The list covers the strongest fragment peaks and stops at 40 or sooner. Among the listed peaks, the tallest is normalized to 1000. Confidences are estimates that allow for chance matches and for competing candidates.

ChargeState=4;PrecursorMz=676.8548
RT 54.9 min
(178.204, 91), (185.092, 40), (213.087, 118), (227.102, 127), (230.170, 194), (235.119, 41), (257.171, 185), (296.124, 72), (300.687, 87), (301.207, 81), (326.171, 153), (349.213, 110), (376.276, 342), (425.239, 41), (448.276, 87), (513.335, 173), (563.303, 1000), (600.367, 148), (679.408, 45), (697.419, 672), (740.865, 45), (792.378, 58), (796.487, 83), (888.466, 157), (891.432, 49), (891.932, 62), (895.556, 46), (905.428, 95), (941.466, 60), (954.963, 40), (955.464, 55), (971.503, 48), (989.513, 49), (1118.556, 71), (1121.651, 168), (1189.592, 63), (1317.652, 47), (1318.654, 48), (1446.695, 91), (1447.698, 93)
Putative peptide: [TMT6plex]-AFDLPDTEAQEHPEVVPSHK[TMT6plex]
Confidence: 0.99
Mods: a TMT 6/10/11-plex tag on the N-terminus and a TMT 6/10/11-plex tag on K20
Precursor error: -0.3 ppm
Intensity explained: 93%
Backbone bonds with an ion: 16 of 19
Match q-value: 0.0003
Taxon: Mus musculus
Observed mass: 2703.390 Da
Residues whose order the peaks leave open: L4-D6, P13-E14
Annotated peaks: 376.276 -> y1 +K[TMT6plex]; 513.335 -> y2 +H; 257.171 -> y2 2+; 600.367 -> y3 +S; 300.687 -> y3 2+; 697.419 -> y4 +P; 349.213 -> y4 2+; 796.487 -> y5 +V; 895.556 -> y6 +V; 1121.651 -> y8 +PE; 301.207 -> b1 +[TMT6plex]-A; 448.276 -> b2 +F; 563.303 -> b3 +D; 888.466 -> b6 +LPD; 989.513 -> b7 +T; 1118.556 -> b8 +E; 1189.592 -> b9 +A; 1317.652 -> b10 +Q; 1446.695 -> b11 +E; 792.378 -> b12 2+ +H; 905.428 -> b14 2+ +PE; 954.963 -> b15 2+ +V; 679.408 -> y4-H2O; 971.503 -> b7-H2O; 185.092 -> int PS; 213.087 -> int PD; 227.102 -> int PE; 235.119 -> int HP; 326.171 -> int DLP; 425.239 -> int PEVV; 230.170 -> whole tag; 955.464 -> b15 2+ M+1; 1318.654 -> b10 M+1; 1447.698 -> b11 M+1

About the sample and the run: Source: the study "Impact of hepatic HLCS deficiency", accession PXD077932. organism=Mus musculus. Recorded for this sample: run type: fraction series; material: liver; genotype: Hlcs floxed; time: 24 h fasted; tmt mix: eGFP-injected control and iCre-injected Hlcs liver knockout; fraction: 15. enzyme=trypsin. The spectra come from Orbitrap Fusion Lumos, and fragmentation was by HCD.